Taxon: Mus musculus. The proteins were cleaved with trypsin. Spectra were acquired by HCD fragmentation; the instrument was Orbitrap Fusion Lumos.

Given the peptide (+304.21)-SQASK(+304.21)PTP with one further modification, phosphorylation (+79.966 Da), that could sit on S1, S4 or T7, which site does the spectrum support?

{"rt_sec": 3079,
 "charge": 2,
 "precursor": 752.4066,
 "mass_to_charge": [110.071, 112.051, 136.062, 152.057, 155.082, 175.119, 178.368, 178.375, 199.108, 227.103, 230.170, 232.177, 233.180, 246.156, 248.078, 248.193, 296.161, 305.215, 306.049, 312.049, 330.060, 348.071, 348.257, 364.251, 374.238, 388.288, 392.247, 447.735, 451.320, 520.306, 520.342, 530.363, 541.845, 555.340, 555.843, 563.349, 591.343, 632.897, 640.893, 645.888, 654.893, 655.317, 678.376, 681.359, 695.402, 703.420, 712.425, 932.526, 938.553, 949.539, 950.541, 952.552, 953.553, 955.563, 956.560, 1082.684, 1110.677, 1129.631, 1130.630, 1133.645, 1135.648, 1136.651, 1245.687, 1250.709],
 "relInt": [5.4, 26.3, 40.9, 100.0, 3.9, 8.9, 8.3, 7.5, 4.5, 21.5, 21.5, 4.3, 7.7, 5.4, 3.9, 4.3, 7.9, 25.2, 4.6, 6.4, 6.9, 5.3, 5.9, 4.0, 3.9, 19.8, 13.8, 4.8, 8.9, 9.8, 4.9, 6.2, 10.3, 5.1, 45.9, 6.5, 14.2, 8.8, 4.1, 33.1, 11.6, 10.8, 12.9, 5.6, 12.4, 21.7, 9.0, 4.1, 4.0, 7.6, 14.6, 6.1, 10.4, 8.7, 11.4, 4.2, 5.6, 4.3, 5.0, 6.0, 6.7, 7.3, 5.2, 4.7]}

Modified at T7: (+304.21)-SQASK(+304.21)PT(+79.97)P. Localization to T7 is in line with b5 2+ at 555.843, b4 at 678.376 and b5 at 1110.677; localization to S4 is not. A fit to b1 at 392.247, b5 2+ at 555.843 and b3 at 591.343 is obtained with T7 and not with S1.

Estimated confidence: secure
Ion assignments: 199.108: y2-H3PO4 | 296.161: y3-H3PO4 | 305.215: cleaved tag | 364.251: a1 | 392.247: b1 | 520.306: b2 | 555.843: b5 2+ | 563.349: a3 | 591.343: b3 | 645.888: b7-H3PO4 2+ | 678.376: b4 | 703.420: precursor-H3PO4 2+ | 1082.684: a5 | 1110.677: b5